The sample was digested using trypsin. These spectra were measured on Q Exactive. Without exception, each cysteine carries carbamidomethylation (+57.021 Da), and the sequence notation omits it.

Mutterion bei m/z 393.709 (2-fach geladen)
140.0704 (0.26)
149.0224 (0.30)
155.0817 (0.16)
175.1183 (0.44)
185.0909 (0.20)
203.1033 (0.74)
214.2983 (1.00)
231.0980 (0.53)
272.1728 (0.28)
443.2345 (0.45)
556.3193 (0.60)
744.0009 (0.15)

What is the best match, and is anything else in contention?
TELGNPR
How sure: 0.99
Could also be: none in contention

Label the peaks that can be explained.
175.1183 = y1; 272.1728 = y2; 443.2345 = y4; 556.3193 = y5; 231.0980 = b2; 203.1033 = a2